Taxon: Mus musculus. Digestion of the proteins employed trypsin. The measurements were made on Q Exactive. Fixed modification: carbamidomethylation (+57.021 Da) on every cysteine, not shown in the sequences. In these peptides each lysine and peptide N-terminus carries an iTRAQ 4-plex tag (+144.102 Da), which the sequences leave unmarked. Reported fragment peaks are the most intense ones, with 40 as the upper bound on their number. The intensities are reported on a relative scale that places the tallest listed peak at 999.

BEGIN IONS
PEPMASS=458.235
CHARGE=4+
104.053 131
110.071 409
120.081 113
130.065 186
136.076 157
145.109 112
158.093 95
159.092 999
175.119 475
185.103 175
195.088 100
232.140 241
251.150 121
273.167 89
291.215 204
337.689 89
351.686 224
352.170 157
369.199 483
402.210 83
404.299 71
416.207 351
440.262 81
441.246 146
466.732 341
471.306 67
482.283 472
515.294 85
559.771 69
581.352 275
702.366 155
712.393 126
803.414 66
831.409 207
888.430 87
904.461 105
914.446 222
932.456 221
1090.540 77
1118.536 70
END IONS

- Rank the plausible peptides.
  RNSAEETWMVIHGR
Certainty: very high

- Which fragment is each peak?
  y1 175.119
y2 232.140
y3 369.199
y3²⁺ 185.103
y4 482.283
y5 581.352
y6 712.393
b5 702.366
b5²⁺ 351.686
b6 831.409
b6²⁺ 416.207
b7 932.456
b7²⁺ 466.732
b8 1118.536
b8²⁺ 559.771
y1-NH3 158.093
y3-NH3 352.170
b7-H2O 914.446
a6 803.414
a7 904.461
a8 1090.540
HG internal 195.088
IH internal 251.150
immonium M 104.053
immonium H 110.071
immonium W 159.092
tag ion 145.109

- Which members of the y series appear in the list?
  y1, y2, y3, y4, y5 and y6.

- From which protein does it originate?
  Cytochrome b5 type B (Cyb5b, Q9CQX2), residues 31 to 44.

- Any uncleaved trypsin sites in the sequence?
  1, after R1.